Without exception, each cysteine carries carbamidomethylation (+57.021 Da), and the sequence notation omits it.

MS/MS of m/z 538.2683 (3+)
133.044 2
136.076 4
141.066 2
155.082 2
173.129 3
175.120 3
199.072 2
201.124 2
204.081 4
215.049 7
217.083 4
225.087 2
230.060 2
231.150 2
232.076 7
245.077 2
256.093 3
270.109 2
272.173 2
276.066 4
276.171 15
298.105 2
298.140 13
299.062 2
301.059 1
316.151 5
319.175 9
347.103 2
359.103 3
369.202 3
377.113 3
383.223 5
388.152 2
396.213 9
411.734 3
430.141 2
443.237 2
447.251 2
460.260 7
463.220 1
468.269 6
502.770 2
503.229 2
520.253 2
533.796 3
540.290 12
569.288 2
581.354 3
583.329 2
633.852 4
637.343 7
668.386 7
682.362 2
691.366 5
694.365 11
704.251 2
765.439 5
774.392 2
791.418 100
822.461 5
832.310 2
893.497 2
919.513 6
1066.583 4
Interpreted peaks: 175.120 y_1 +R | 272.173 y_2 +P | 443.237 y_4 +GN | 540.290 y_5 +P | 637.343 y_6 +P | 319.175 y_6²⁺ | 694.365 y_7 +G | 791.418 y_8 +P | 396.213 y_8²⁺ | 919.513 y_9 +K | 460.260 y_9²⁺ | 1066.583 y_10 +F | 533.796 y_10²⁺ | 583.329 y_11²⁺ +V | 633.852 y_12²⁺ +T | 691.366 y_13²⁺ +D | 232.076 b_2 +AC | 347.103 b_3 +D | 774.392 y_8-NH3 | 682.362 y_13-H2O²⁺ | 430.141 b_4-H2O | 204.081 a_2 | 155.082 internal-PG | 173.129 internal-TV-CO | 199.072 internal-DT-H2O | 201.124 internal-TV | 217.083 internal-DT | 276.066 internal-CD | 276.171 internal-FK | 298.140 internal-DTV-H2O | 316.151 internal-DTV | 359.103 internal-CDT-H2O | 377.113 internal-CDT | 463.220 internal-DTVF | 520.253 internal-PGPPGN | 133.044 immonium C(cam)
Potential peptides: {"ACDTVFKPGPPGNPR": "high"}
PTMs: only the fixed ones | Mass error: +0.2 ppm | Share of listed intensity explained: 76% | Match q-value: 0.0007 | Protein's organism: Mus musculus | Measured neutral mass: 1611.783 Da | Order not fixed by the main ion series: A1-C2, G12-N13

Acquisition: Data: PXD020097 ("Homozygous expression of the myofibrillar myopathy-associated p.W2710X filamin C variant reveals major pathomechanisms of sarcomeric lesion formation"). The sample was obtained from Mus musculus. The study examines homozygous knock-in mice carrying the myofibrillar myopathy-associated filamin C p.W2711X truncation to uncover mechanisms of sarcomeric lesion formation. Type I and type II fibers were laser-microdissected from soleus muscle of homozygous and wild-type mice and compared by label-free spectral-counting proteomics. Recorded for this sample: material: soleus muscle fiber sarcoplasm, laser-microdissected; extract: tryptic digest. Digestion protease: trypsin. Acquisition was done on Q Exactive.